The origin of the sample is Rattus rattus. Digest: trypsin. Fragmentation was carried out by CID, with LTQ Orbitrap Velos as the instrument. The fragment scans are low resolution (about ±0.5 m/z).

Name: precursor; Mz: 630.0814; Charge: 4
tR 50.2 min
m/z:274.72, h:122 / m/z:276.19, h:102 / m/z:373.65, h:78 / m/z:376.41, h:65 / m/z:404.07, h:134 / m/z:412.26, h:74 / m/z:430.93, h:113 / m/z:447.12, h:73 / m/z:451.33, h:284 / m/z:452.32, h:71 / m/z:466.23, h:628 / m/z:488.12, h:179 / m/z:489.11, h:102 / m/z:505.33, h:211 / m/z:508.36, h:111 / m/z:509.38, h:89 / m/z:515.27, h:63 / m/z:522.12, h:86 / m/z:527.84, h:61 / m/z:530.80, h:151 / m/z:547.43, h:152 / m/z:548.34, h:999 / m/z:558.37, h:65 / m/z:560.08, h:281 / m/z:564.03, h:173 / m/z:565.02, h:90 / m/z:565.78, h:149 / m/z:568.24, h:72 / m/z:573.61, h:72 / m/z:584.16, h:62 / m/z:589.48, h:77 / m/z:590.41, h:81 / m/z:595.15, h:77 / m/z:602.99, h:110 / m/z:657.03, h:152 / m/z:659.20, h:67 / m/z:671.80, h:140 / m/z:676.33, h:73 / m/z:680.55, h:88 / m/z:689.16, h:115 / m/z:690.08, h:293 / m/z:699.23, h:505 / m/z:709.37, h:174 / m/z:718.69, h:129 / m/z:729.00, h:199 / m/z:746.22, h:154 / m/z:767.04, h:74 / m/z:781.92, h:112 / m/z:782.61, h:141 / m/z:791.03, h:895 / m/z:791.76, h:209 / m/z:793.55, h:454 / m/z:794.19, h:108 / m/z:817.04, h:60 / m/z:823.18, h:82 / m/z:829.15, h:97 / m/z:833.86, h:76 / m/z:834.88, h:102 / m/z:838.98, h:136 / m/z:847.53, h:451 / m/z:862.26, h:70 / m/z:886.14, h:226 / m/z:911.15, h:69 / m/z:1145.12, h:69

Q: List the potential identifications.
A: (itraq8)-AEIQNAEDYNEIFQPK(itraq8)
Match confidence: confident

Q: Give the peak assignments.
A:
y2^2+ 274.72
b1 376.41
y4^2+ 412.26
y1 451.33
y1 13C 452.32
b6^2+ 466.23
b2 505.33
y2 548.34
a3 or y7^2+ 590.41
y8^2+ 671.80
y3 676.33
b11-18^2+ 782.61
b11^2+ 791.03
y10^2+ 793.55
b12-18^2+ 838.98
b12^2+ 847.53

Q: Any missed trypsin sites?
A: There are none.

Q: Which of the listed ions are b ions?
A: b1, b2, b6, b11 and b12.

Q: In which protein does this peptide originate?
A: Katanin p80 WD40 repeat-containing subunit B1 (Katnb1, A0A0G2JX20, Rattus norvegicus), residues 374 to 389.